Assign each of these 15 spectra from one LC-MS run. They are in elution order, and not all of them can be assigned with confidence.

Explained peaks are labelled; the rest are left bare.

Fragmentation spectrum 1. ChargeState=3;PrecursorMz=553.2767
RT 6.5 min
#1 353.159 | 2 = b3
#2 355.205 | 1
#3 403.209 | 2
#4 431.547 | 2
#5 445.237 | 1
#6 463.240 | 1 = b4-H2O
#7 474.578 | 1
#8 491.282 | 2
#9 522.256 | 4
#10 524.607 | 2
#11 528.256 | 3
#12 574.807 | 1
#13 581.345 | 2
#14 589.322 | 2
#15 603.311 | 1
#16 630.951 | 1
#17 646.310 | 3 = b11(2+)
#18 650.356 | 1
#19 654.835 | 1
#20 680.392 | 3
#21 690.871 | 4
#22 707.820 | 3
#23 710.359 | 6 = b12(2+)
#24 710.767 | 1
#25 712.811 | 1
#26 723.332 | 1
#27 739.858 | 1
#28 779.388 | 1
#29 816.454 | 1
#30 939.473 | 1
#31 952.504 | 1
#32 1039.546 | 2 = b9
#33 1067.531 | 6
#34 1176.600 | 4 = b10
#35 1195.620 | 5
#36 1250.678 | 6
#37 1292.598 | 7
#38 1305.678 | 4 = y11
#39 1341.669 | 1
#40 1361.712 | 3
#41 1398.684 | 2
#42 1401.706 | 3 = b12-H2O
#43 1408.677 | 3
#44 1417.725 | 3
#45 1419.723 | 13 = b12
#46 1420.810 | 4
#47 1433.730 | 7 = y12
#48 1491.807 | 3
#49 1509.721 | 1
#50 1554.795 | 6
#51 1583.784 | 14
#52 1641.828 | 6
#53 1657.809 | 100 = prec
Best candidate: SHQKRAPSFHDKYG 90%
Formula: C73H108N24O21
Precursor mass error: -2.3 ppm
Backbone bonds with an ion: 6 of 13
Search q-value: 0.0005
From protein: Cytochrome c oxidase subunit 7B, mitochondrial (Cox7b, P56393)
Residues: 25-38
Organism: Mus musculus

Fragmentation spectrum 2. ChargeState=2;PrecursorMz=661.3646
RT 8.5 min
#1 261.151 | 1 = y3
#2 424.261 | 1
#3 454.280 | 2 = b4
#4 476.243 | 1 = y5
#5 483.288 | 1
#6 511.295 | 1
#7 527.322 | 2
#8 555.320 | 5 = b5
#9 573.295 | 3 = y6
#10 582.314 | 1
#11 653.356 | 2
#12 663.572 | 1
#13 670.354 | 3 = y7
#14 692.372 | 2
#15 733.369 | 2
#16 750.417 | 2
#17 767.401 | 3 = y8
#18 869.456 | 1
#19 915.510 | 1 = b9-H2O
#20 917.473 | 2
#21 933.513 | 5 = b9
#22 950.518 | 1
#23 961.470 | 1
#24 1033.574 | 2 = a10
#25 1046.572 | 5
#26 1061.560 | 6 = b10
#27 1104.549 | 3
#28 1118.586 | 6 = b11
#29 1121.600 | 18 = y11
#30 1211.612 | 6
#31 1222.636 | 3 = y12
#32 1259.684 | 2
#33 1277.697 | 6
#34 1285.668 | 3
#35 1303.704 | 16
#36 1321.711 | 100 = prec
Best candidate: VTPRTPPPSQGKG 99%
Formula: C57H96N18O18
Precursor mass error: -0.3 ppm
Backbone bonds with an ion: 10 of 12
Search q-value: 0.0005
From protein: Myelin basic protein (Mbp, P04370)
Residues: 225-237
Organism: Mus musculus

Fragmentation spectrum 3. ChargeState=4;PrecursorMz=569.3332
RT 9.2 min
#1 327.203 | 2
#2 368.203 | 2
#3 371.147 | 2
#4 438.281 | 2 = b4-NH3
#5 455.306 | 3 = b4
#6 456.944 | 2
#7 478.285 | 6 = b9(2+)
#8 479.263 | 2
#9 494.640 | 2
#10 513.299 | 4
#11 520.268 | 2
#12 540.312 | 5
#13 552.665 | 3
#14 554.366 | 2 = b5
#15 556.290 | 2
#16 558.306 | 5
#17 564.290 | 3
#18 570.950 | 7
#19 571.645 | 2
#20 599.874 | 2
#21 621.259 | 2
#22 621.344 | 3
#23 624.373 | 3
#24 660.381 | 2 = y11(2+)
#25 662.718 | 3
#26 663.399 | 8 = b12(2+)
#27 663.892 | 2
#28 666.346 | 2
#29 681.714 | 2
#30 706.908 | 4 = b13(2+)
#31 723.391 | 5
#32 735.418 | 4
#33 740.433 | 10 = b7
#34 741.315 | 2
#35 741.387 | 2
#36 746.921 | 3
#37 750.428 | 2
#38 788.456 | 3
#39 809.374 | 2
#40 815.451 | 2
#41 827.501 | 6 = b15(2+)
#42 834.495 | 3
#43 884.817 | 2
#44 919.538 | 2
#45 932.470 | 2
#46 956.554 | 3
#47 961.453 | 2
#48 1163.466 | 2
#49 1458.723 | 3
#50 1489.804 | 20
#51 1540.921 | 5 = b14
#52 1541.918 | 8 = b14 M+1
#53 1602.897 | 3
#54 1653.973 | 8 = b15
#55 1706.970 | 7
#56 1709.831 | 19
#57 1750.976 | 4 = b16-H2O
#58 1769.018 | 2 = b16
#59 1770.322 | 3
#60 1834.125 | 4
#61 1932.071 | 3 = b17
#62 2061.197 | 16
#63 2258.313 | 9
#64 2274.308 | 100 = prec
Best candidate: AVRKVADSKKLESKLDYKPV 90%
Formula: C102H176N28O30
Precursor mass error: -3.1 ppm
Backbone bonds with an ion: 10 of 19
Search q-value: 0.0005
From protein: 26S proteasome regulatory subunit 10B (Psmc6, P62334)
Residues: 370-389
Organism: Mus musculus

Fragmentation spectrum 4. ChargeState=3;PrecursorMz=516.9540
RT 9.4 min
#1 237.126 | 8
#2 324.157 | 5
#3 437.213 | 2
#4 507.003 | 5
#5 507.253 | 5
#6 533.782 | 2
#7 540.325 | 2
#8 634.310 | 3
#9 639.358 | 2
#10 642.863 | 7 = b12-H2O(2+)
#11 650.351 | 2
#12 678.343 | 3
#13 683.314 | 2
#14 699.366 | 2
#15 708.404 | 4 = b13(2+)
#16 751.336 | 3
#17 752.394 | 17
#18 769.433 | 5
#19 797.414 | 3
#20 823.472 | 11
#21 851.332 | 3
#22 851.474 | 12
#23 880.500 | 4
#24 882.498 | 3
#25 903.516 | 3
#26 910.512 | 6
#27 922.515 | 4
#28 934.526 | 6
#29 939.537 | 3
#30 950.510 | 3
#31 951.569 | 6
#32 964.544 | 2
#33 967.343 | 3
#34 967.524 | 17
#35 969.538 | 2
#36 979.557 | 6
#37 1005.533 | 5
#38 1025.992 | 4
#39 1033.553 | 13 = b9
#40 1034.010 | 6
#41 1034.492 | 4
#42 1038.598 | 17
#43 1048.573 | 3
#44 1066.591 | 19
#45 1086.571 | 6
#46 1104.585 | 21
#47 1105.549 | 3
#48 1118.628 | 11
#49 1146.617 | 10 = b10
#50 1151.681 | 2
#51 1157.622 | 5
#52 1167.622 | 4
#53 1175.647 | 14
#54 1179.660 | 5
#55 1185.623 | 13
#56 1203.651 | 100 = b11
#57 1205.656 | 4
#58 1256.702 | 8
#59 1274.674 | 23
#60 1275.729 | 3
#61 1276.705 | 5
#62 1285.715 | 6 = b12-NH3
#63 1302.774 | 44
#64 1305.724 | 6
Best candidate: VHSKPAREQLGVLD 50% or other 50%

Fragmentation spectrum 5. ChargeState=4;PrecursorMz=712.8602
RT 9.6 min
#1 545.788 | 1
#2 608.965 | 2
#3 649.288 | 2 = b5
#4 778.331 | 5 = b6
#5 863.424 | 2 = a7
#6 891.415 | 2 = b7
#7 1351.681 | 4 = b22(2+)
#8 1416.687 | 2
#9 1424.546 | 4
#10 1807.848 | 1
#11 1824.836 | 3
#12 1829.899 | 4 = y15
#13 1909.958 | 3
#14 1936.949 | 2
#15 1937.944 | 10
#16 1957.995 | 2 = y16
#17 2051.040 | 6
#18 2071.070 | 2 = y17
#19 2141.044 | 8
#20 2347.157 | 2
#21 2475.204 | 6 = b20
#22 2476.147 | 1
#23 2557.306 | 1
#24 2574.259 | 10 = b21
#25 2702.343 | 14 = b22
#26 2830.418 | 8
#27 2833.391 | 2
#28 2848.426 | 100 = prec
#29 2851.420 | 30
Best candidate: SRFEEEIKAEQEERKKQAEEVKQ 90%
Formula: C120H198N36O44
Precursor mass error: -8.6 ppm
Backbone bonds with an ion: 7 of 22
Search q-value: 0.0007
From protein: EF-hand domain-containing protein D2 (Efhd2, Q9D8Y0)
Residues: 205-227
Organism: Mus musculus

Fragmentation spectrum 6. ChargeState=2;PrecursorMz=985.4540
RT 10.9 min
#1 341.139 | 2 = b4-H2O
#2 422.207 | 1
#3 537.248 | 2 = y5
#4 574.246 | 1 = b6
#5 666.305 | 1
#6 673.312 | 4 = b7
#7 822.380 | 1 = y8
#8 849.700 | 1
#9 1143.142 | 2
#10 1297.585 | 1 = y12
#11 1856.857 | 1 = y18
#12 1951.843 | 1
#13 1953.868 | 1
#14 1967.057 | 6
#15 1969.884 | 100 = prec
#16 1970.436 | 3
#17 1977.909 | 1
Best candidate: [Acetyl]-AASSSQVSEMKGVEDSSKT 90%
Formula: C78H132N22O35S
Precursor mass error: -0.6 ppm
Backbone bonds with an ion: 5 of 18
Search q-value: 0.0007
From protein: Proline-rich transmembrane protein 2 (Prrt2, E9PUL5)
Residues: 2-20
Organism: Mus musculus

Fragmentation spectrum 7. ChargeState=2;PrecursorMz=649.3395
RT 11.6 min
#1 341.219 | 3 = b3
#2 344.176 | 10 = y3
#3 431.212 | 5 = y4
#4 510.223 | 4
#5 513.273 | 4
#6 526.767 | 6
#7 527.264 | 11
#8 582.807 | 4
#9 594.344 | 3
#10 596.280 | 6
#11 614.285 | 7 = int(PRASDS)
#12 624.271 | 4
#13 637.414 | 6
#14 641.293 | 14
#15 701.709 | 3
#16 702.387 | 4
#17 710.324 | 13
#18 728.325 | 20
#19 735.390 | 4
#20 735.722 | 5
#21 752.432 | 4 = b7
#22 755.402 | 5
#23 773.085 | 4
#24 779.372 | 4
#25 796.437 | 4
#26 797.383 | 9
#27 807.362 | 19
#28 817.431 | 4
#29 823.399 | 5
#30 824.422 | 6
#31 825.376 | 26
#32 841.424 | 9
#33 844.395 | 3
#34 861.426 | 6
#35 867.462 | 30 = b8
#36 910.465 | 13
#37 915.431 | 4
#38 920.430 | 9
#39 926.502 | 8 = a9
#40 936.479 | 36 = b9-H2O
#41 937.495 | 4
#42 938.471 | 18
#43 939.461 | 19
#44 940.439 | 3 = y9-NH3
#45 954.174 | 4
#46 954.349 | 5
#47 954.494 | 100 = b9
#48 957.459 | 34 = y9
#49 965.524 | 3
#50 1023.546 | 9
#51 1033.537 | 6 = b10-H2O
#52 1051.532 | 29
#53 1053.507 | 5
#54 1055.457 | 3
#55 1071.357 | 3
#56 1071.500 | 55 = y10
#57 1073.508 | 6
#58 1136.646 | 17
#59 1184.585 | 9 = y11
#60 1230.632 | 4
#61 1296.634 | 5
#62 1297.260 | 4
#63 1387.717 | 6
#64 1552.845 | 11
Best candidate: LINPRASDSPID 99%
Formula: C55H92N16O20
Precursor mass error: -2.3 ppm
Backbone bonds with an ion: 6 of 11
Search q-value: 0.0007
From protein: Guanine deaminase (Gda, Q9R111)
Residues: 399-410
Organism: Mus musculus

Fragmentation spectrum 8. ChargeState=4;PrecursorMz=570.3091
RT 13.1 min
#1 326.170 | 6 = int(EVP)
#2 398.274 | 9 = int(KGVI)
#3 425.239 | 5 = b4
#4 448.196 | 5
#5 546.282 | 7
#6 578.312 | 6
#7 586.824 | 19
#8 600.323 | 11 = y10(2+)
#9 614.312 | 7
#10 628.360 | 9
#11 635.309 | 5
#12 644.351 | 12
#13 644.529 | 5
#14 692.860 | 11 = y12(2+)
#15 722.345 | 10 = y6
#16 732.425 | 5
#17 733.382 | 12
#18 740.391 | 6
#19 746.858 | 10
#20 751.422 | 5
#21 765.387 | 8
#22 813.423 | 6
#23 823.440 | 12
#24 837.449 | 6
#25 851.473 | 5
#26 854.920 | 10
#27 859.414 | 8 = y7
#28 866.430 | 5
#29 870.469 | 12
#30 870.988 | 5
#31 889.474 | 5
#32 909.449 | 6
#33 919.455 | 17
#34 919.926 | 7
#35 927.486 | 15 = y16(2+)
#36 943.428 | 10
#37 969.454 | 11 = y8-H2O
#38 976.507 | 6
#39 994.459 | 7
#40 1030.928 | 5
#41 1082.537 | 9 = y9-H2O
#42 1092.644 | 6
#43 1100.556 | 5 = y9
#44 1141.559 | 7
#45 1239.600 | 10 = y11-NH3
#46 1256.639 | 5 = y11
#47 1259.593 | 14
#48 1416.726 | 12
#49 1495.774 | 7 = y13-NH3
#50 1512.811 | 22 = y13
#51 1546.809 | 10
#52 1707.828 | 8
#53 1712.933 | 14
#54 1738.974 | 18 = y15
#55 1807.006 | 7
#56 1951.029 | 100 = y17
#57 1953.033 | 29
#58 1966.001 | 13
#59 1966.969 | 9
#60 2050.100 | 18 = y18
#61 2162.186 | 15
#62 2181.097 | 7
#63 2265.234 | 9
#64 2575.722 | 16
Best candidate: VEVPDLIQKGVIQHKEKCSQ 99%
Formula: C99H168N28O31S
Precursor mass error: -3.4 ppm
Backbone bonds with an ion: 11 of 19
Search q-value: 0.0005
From protein: Ubiquitin-fold modifier-conjugating enzyme 1 (Ufc1, Q9CR09)
Residues: 148-167
Organism: Mus musculus

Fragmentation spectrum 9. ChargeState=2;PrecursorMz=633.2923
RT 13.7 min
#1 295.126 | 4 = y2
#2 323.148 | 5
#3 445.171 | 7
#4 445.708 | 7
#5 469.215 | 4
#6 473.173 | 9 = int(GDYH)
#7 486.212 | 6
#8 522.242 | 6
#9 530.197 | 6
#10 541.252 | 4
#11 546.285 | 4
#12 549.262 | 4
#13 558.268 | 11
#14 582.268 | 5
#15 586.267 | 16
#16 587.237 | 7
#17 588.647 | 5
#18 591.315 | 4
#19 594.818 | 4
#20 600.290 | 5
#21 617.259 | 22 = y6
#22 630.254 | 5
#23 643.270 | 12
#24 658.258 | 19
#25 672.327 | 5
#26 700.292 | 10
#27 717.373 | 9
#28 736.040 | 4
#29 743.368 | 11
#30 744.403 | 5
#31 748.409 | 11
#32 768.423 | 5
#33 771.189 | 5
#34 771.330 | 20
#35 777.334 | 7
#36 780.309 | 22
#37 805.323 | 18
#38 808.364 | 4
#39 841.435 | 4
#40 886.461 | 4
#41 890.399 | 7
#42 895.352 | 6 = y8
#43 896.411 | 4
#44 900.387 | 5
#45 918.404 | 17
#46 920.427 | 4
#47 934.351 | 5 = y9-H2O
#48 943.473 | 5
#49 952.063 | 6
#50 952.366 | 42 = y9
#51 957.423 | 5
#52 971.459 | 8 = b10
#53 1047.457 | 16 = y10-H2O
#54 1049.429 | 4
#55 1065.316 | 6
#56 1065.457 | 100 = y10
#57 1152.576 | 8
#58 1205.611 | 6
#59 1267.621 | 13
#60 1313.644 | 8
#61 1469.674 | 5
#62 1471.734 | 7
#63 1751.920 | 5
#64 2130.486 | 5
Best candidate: TVIGDYHGGAFE 90%
Formula: C57H80N14O19
Precursor mass error: -1.9 ppm
Backbone bonds with an ion: 5 of 11
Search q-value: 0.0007
From protein: Band 4.1-like protein 1 (Epb41l1, Q9Z2H5)
Residues: 623-634
Organism: Mus musculus

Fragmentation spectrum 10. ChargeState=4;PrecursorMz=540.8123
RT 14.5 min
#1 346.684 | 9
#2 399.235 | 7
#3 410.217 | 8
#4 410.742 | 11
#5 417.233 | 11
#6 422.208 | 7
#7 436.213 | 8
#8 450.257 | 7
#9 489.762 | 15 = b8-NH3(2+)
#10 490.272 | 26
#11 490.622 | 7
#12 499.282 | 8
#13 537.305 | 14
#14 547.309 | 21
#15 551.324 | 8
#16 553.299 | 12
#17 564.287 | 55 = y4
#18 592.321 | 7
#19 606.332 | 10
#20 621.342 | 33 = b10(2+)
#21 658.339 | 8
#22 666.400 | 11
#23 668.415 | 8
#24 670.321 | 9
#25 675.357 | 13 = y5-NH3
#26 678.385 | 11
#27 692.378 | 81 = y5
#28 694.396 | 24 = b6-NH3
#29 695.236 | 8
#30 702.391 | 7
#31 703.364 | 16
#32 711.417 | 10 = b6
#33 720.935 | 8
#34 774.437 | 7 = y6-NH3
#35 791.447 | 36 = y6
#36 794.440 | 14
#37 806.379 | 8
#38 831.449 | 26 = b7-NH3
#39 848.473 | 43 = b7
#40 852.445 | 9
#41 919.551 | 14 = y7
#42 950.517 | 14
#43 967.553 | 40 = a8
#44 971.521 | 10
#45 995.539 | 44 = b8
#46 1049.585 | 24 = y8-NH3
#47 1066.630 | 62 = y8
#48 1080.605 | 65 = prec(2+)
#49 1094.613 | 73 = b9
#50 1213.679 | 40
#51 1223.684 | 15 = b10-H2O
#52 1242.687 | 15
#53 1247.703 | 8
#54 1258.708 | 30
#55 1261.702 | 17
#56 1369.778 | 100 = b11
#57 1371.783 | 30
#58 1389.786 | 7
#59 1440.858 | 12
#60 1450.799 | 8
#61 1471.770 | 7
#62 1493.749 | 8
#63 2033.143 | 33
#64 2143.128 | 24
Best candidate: [Acetyl]-ATRRALHFVFKVKNRFQ 99%
Formula: C100H158N32O22
Precursor mass error: -1.3 ppm
Backbone bonds with an ion: 8 of 16
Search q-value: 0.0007
From protein: Glyoxalase domain-containing protein 4 (Glod4, Q9CPV4)
Residues: 2-18
Organism: Mus musculus

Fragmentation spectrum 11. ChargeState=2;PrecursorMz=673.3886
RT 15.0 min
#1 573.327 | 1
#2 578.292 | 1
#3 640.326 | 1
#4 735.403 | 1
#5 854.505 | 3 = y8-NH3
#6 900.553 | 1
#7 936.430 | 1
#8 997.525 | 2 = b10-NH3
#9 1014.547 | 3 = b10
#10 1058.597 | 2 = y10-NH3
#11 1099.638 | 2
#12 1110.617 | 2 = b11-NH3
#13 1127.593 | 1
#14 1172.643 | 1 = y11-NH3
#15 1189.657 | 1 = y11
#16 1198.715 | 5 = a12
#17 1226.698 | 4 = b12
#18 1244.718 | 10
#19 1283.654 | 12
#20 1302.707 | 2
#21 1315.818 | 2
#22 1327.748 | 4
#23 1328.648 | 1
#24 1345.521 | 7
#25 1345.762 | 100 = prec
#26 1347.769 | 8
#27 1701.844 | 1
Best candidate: GVNGFGRIGRLVT 90%
Formula: C59H100N20O16
Precursor mass error: +0.0 ppm
Backbone bonds with an ion: 3 of 12
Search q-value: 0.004

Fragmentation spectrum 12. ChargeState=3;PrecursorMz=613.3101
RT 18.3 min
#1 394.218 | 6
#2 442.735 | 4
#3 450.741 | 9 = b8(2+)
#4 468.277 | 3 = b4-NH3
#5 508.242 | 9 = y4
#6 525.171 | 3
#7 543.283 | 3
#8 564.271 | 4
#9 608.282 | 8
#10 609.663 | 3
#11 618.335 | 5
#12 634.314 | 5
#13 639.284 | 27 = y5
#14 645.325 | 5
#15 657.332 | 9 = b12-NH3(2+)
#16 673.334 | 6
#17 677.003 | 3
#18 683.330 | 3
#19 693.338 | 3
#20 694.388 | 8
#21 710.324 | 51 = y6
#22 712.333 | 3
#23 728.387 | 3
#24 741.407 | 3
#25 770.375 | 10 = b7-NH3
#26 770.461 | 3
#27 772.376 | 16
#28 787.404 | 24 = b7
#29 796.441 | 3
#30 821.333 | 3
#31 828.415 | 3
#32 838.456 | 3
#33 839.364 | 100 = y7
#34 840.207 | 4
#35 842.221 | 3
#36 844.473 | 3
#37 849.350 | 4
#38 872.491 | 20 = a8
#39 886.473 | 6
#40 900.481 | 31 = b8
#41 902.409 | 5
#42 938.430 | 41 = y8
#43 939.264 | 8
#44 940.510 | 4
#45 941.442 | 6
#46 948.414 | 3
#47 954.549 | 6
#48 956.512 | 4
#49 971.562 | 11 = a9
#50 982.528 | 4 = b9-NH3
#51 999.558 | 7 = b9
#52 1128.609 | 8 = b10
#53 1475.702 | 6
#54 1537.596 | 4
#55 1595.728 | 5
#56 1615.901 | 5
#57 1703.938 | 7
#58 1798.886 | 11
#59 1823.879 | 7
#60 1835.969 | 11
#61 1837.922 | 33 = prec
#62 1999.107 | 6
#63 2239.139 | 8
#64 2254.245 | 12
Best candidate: KVKEGMNIVEAMERFG 90%
Formula: C79H132N22O24S2
Precursor mass error: -7.7 ppm
Backbone bonds with an ion: 6 of 15
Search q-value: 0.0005
From protein: Peptidyl-prolyl cis-trans isomerase A (Ppia, P17742)
Residues: 131-146
Organism: Mus musculus

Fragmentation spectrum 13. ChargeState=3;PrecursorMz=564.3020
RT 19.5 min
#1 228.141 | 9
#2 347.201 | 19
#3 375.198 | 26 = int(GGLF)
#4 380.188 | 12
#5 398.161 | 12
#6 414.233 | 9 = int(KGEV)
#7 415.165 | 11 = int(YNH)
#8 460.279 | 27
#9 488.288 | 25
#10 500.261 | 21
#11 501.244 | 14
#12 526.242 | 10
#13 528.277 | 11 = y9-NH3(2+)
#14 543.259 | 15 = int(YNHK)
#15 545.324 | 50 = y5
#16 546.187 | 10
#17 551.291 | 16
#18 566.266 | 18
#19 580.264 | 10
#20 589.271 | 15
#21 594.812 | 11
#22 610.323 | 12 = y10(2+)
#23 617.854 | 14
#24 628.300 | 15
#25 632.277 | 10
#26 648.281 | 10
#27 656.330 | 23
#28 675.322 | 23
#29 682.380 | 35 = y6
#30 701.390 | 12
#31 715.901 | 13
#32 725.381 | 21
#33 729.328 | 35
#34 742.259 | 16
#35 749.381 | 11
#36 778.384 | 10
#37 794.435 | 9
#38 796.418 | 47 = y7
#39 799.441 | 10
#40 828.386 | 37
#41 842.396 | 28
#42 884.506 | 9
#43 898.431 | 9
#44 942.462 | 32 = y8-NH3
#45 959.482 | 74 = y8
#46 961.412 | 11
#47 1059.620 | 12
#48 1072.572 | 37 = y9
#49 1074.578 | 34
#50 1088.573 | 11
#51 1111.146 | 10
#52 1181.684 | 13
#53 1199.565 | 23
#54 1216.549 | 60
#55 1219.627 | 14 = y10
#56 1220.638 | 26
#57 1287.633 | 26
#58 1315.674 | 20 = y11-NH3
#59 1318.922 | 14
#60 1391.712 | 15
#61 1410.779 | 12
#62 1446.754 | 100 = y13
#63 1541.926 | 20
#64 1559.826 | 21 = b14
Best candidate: MIGGLFIYNHKGEVL 99%
Formula: C79H123N19O20S
Precursor mass error: -4.2 ppm
Backbone bonds with an ion: 8 of 14
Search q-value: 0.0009
From protein: AP-2 complex subunit mu (Ap2m1, P84091)
Residues: 1-15
Organism: Mus musculus

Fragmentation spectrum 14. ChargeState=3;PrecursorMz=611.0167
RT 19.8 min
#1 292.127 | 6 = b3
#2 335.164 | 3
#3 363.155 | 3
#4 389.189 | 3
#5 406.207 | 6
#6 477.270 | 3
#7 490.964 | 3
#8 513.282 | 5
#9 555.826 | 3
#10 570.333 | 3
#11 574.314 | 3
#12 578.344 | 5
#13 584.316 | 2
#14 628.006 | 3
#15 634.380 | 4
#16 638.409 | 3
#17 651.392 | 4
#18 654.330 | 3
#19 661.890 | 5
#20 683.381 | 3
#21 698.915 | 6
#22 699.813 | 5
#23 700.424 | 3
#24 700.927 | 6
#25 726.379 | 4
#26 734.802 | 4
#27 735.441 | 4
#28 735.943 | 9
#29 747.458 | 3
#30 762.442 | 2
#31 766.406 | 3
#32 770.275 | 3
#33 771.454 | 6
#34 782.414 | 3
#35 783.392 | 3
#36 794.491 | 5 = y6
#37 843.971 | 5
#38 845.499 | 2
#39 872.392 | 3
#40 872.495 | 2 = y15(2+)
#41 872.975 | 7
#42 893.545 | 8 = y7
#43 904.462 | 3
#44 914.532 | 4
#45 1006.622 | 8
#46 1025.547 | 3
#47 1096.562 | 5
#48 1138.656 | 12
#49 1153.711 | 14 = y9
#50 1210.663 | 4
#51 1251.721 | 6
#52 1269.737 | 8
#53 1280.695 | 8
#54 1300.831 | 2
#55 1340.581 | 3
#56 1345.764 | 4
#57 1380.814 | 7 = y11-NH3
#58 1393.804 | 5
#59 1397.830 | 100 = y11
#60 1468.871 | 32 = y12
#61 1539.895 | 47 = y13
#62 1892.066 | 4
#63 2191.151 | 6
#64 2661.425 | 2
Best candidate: SGFAAPFFIVRHQLLK 90%
Formula: C89H135N23O19
Precursor mass error: -1.2 ppm
Backbone bonds with an ion: 7 of 15
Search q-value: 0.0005
From protein: Cytochrome c oxidase subunit 7C, mitochondrial (Cox7c, P17665)
Residues: 47-62
Organism: Mus musculus

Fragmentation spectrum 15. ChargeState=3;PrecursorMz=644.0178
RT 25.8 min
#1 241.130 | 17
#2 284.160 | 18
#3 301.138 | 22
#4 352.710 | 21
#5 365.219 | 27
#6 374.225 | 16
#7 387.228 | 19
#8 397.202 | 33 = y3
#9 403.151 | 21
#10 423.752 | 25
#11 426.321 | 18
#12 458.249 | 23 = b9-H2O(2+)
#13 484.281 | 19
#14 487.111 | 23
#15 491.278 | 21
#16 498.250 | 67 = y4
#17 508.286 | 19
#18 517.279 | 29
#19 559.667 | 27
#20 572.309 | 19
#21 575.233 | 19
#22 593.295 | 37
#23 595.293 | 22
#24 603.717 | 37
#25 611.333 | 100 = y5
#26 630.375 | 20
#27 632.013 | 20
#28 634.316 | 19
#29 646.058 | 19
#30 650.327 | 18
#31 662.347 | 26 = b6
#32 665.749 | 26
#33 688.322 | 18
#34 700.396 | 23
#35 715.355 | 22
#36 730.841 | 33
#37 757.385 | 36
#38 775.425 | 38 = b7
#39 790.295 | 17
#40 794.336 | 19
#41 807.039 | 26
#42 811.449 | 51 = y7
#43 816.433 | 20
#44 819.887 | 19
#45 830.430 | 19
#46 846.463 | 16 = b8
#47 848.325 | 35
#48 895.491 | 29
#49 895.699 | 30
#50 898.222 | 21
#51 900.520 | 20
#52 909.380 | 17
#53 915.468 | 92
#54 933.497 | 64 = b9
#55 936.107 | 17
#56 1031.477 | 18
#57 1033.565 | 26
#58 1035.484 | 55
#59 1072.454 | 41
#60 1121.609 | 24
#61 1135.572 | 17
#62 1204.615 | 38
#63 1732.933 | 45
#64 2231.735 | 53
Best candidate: ASLDKFLASVSTVLTSKY 45% or ASLDKFIASVSTVLTSKY 45%
These differ only by I and L, which have the same mass.

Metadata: Sample species: Mus musculus. Digestion: none; peptides measured without protease treatment. Acquired on timsTOF Pro.